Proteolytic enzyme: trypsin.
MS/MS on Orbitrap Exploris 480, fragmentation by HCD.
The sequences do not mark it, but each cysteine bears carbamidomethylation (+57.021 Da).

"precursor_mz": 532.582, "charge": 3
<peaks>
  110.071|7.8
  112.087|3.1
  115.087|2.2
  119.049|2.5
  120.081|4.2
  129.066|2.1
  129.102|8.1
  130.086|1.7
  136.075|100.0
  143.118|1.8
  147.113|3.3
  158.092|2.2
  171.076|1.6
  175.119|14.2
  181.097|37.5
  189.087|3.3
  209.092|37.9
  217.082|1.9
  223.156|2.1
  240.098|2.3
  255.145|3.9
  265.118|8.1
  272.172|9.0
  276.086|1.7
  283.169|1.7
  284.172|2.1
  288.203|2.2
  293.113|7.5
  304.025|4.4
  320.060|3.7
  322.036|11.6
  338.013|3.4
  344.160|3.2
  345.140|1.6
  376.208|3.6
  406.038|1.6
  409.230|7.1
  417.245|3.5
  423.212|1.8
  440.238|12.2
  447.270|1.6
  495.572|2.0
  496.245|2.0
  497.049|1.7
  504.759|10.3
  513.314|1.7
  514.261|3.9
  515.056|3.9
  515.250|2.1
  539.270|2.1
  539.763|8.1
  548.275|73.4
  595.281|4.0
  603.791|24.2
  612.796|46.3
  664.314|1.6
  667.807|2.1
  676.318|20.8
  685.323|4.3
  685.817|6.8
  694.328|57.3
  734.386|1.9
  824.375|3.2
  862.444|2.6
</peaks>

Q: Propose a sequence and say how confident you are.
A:
  [Gln->pyro-Glu]-QPYESEQWRHPR	99%

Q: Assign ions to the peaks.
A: 110.07: immonium H, 112.09: immonium R-NH3, 136.08: immonium Y, 158.09: y1-NH3, 175.12: y1, 181.10: a2, 189.09: int(ES-CO), 209.09: b2, 217.08: int(ES), 255.15: y2-NH3, 265.12: int(YE-CO), 272.17: y2, 283.17: y4++, 293.11: int(YE), 344.16: a3, 345.14: int(SEQ), 376.21: y5++, 409.23: y3, 440.24: y6++, 495.57: y11+++, 496.25: y7-NH3++, 504.76: y7++, 539.27: y8-H2O++, 539.76: y8-NH3++, 548.28: y8++, 603.79: y9-H2O++, 612.80: y9++, 685.32: y10-H2O++, 685.82: y10-NH3++, 694.33: y10++, 734.39: y5-NH3, 862.44: y6-NH3